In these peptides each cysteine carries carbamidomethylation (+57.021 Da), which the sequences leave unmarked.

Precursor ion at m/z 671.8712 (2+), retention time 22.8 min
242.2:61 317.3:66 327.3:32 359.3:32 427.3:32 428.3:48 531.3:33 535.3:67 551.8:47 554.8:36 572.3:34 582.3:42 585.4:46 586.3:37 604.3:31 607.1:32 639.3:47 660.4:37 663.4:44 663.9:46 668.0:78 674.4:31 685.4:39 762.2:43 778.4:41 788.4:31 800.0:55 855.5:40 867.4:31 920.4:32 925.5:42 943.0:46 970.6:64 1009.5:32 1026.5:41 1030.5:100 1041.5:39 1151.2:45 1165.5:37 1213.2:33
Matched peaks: 317.3 y3 +KGL; 531.3 y5 +IT; 788.4 y8 +GEA; 1030.5 y10 +NQ; 572.3 y11²⁺ +L; 427.3 b4; 925.5 b9; 1026.5 b10 +T
Leading candidate: AQLNQGEAITKGL (confidence 99%)
Mods: none
Error: +1.9 ppm
Explained intensity: 22%
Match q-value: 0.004
From protein: Adenylyl cyclase-associated protein 2 (CAP2, P40123)
Location: 265-277
Organism: Homo sapiens
Order not fixed by the main ion series: A1-Q2, G6-A8, K11-L13

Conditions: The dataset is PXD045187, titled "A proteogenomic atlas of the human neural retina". This sample is of Homo sapiens origin. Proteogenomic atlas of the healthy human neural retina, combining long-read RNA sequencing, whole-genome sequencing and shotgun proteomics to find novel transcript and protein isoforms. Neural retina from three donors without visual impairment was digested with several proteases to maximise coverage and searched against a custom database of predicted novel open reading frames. Recorded for this sample: material: neural retina; clinical group: healthy (no visual impairment). The digest was prepared with chymotrypsin. For these measurements the instrument was timsTOF Pro 2. Fragments were measured at unit resolution, so match them within 0.5 m/z.